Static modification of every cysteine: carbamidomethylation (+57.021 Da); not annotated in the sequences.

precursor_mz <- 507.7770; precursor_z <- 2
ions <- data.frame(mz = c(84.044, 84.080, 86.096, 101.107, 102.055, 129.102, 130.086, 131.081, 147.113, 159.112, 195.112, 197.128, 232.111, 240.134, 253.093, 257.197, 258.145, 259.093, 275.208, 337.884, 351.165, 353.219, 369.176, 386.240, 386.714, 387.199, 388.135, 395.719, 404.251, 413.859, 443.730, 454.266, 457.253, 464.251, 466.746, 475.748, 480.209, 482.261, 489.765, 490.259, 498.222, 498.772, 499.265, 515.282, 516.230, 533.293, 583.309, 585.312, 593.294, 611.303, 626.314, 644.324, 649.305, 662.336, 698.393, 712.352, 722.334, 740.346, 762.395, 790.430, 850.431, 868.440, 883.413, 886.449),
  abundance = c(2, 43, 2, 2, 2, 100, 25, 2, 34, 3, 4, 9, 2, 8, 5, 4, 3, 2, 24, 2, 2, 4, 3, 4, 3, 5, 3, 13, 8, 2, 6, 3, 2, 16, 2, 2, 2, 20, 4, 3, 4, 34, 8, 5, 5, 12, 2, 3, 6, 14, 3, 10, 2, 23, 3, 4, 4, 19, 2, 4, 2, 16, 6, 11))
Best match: (-17.03)-QLKEEEKK
Confidence: firm, 99%
Elemental formula: C44H75N11O16; Bond coverage: 6 of 7; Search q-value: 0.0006
Peak annotations:
| m/z | ion |
|---|---|
| 84.044 | a_1 |
| 84.080 | immonium K-NH3 |
| 86.096 | immonium L/I |
| 101.107 | immonium K |
| 102.055 | immonium E |
| 129.102 | y_1-H2O |
| 130.086 | y_1-NH3 |
| 147.113 | y_1 |
| 197.128 | a_2 |
| 257.197 | y_2-H2O |
| 258.145 | y_4-H2O++ |
| 259.093 | int EE |
| 275.208 | y_2 |
| 353.219 | b_3 |
| 386.240 | y_3-H2O |
| 386.714 | y_6-H2O++ |
| 388.135 | int EEE |
| 395.719 | y_6++ |
| 404.251 | y_3 |
| 454.266 | a_4 |
| 464.251 | b_4-H2O |
| 482.261 | b_4 |
| 498.772 | parent-H2O++ |
| 499.265 | parent-NH3++ |
| 515.282 | y_4-H2O |
| 516.230 | int KEEE |
| 533.293 | y_4 |
| 583.309 | a_5 |
| 593.294 | b_5-H2O |
| 611.303 | b_5 |
| 644.324 | y_5-H2O |
| 662.336 | y_5 |
| 712.352 | a_6 |
| 722.334 | b_6-H2O |
| 740.346 | b_6 |
| 790.430 | y_6 |
| 850.431 | b_7-H2O |
| 868.440 | b_7 |

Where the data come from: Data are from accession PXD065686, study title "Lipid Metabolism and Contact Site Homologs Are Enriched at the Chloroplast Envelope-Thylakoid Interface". Origin (species): Lathyrus oleraceus. Sample details: material: chloroplast membrane fraction; extract: sucrose gradient membrane fraction, in-gel tryptic digest. Proteins were cut into peptides with trypsin. Measurements were performed with Orbitrap Eclipse as the instrument.